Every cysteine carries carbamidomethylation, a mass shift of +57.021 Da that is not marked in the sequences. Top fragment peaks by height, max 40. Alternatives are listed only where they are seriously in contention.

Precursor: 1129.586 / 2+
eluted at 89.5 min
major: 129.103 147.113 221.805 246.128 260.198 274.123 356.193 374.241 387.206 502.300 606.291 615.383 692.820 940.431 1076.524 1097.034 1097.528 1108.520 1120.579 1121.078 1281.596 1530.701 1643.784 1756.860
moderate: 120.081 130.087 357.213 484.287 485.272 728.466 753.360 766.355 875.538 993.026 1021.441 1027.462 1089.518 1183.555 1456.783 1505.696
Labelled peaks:
- 147.11: y1
- 260.20: y2
- 374.24: y3
- 502.30: y4
- 615.38: y5
- 728.47: y6
- 875.54: y7
- 993.03: y18^2
- 274.12: b2
- 387.21: b3
- 940.43: b8
- 1027.46: b9
- 1183.56: b11
- 1530.70: b14
- 1643.78: b15
- 1756.86: b16
- 129.10: y1-H2O
- 130.09: y1-NH3
- 357.21: y3-NH3
- 484.29: y4-H2O
- 485.27: y4-NH3
- 246.13: a2
- 1120.58: parent-H2O^2
- 1121.08: parent-NH3^2
- 356.19: internal IQN
- 120.08: imm(F)
Sequence: CLLNTSNHSGVEAFIIQNIK
Conf.: confident, 99%
Modified residues: only the fixed ones | Elemental formula: C98H160N28O31S | Calculated mass: 2257.1525 Da | Explained intensity: 66% | Organism: Homo sapiens | Neutral mass: 2257.157 Da

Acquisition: Origin (species): Homo sapiens. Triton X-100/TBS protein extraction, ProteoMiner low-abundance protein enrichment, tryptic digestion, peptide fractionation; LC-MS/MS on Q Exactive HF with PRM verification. Sample conditions: material: bladder tissue; method: LC-MS/MS, Q Exactive HF. Digestion: trypsin. MS2 fragmentation method: HCD.